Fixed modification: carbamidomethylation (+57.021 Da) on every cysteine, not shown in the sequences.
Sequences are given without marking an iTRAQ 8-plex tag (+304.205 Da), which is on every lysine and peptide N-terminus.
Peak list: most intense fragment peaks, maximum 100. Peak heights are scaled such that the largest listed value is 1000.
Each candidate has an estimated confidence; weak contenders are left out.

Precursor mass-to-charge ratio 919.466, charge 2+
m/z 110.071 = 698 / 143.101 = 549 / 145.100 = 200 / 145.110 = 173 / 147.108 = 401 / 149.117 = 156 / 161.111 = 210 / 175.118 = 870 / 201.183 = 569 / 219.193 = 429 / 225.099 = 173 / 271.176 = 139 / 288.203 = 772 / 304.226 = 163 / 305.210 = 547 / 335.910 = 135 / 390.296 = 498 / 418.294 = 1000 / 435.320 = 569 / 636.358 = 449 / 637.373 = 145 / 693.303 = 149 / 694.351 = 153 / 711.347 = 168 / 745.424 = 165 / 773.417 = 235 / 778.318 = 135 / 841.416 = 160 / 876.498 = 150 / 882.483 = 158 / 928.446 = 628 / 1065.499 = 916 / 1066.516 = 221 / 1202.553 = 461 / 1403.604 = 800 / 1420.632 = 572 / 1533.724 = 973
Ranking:
1. IW(+31.99)HHSFYNELR, 0.90
Monoisotopic mass: 1836.9214 Da | Intensity explained: 70% | Bonds covered: 9 of 10 | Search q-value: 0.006 | Neutral mass: 1836.917 Da | Residues whose order the peaks leave open: Y7-N8
Marked peaks: 110.071 = imm(H) | 175.118 = y1+ | 225.099 = internal HS | 271.176 = y2-NH3+ | 288.203 = y2+ | 305.210 = tag ion | 390.296 = a1+ | 418.294 = b1+ | 636.358 = b2+ | 694.351 = y5+ | 711.347 = b8++ | 745.424 = a3+ | 773.417 = b3+ | 841.416 = y6+ | 928.446 = y7+ | 1065.499 = y8+ | 1202.553 = y9+ | 1403.604 = y10-NH3+ | 1420.632 = y10+ | 1533.724 = b9-NH3+

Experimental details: enzyme=trypsin. Data acquired on Q Exactive.